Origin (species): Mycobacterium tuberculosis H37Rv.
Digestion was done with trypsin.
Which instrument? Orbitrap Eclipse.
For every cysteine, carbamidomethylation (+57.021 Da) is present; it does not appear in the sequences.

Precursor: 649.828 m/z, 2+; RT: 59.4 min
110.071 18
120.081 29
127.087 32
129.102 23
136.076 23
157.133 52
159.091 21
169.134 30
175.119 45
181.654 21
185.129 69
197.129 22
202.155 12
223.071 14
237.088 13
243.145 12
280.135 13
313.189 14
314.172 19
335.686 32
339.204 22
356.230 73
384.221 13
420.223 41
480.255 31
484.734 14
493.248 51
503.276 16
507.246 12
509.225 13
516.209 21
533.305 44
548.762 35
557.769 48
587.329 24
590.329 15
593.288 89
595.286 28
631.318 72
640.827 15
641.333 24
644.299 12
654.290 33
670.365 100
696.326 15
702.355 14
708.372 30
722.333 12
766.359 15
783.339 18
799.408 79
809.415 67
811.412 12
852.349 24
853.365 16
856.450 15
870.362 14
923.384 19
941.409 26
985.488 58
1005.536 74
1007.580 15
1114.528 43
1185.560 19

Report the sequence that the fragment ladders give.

The precursor is at m/z 649.828, its charge is 2+, and its neutral mass is 1297.641 Da.

We read the y series from the C-terminus, starting from water plus a proton (19.018):
y1 175.119: +156.101 = R
y ion 420.223: +245.104 = an unassigned stretch
y ion 533.305: +113.082 = L/I
y ion 670.365: +137.060 = H
y ion 799.408: +129.043 = E
y ion 985.488: +186.080 = W
y ion 1114.528: +129.040 = E
y ion 1185.560: +71.032 = A
Mass difference, last y ion to MH+: 113.09 = L/I

The b ladder begins at 1.007 (a proton) and is read from the N-terminus:
b2 185.129: +184.122 = tentatively A + L/I, order unknown
b3 314.172: +129.043 = E
b ion 766.359: +452.187 = an unassigned stretch

Partial sequence: LAEWEHL[245.104]R. Read L as L or I.

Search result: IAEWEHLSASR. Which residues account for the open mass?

Gap 245.104 -> SAS (245.101)
Its calculated mass is 1297.641 Da, and the precursor gives 1297.641.

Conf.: 0.99
Fragment annotation: 110.071 -> immonium H, 157.133 -> a2, 159.091 -> immonium W, 175.119 -> y1, 185.129 -> b2, 314.172 -> b3, 335.686 -> y6^2, 420.223 -> y4, 484.734 -> y8-NH3^2, 493.248 -> y8^2, 516.209 -> internal AEWE, 533.305 -> y5, 548.762 -> y9-H2O^2, 557.769 -> y9^2, 593.288 -> y10^2, 640.827 -> precursor-H2O^2, 670.365 -> y6, 766.359 -> b6, 799.408 -> y7, 985.488 -> y8, 1114.528 -> y9, 1185.560 -> y10
Another precursor seems to contribute: AHATSGEESAPVTIDAAYR [z=3] - 480.255 -> y4, 595.286 -> y5, 654.290 -> b7, 708.372 -> y6, 809.415 -> y7, 870.362 -> b9, 1005.536 -> y9